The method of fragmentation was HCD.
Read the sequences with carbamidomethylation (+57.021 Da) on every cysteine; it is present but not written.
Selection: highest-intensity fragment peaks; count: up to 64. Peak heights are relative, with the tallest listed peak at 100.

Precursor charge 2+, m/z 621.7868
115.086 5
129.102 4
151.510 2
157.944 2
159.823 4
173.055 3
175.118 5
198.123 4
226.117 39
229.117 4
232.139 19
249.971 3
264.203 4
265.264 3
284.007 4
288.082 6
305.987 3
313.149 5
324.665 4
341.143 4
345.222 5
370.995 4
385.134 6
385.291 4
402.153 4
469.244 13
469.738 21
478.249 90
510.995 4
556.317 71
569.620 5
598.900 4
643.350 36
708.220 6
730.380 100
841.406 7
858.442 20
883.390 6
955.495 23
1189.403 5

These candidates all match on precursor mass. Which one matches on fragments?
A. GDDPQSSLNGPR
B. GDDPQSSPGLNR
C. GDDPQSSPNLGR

The peptide is GDDPQSSPNLGR (C). Tally of matched b and y ions: 10 for A, 10 for B and 12 for C.

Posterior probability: 0.99
Identified fragments:
- y1, 175.118
- y2, 232.139
- y3, 345.222
- y5, 556.317
- y6, 643.350
- y7, 730.380
- y8, 858.442
- y9, 955.495
- y9^2+, 478.249
- b2, 173.055
- b3, 288.082
- b4, 385.134
- y8-17, 841.406
- y9-18^2+, 469.244
- y9-17^2+, 469.738
- int(PQ-28), 198.123
- int(PQ), 226.117
- int(PQS), 313.149
- int(DPQ), 341.143